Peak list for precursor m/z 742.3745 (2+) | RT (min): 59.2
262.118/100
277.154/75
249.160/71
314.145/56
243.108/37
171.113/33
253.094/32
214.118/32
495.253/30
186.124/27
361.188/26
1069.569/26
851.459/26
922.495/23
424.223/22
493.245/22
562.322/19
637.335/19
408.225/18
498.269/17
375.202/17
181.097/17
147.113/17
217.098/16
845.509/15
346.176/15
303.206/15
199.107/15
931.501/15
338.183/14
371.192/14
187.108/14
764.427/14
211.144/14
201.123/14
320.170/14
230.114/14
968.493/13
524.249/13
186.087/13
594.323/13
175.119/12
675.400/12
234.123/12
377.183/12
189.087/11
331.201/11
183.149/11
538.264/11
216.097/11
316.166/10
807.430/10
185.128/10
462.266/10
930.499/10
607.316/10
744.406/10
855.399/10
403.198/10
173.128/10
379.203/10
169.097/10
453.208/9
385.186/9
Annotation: 147.113 (y1 +K) | 408.225 (y4 +GFG) | 495.253 (y5 +S) | 594.323 (y6 +V) | 764.427 (y8 +GL) | 851.459 (y9 +S) | 922.495 (y10 +A) | 1069.569 (y11 +F) | 186.124 (y2-H2O) | 187.108 (y2-NH3) | 189.087 (a2)
Peptide candidates:
  SEPTFASGLVSGFGK (prob. 99%)
Molecular formula: C67H102N16O22
Calculated mass: 1482.7355 Da
Precursor mass error: -0.7 ppm
Share of listed intensity explained: 17%
Cleavages seen: 8 of 14
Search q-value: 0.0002
Protein match: Mitochondrial phosphate carrier protein (MMYC01_208974, A0A175VVD3)
Species: Madurella mycetomatis
Measured neutral mass: 1482.734 Da
Termini: one end was not made by the enzyme
Residues the ladder does not order: S1-T4, G8-L9, G12-G14

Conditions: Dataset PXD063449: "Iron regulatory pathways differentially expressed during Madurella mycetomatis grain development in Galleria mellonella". Sample origin: Madurella mycetomatis. Sample conditions: strain: MM55; material: mycelia; treatment: iron limitation; time: 7 days; medium: iron-deplete yeast nitrogen base with glucose and glutamine, pH 6.5; extract: SDS lysate, FASP tryptic digest. Protease used: trypsin. Acquisition: HCD on Q Exactive.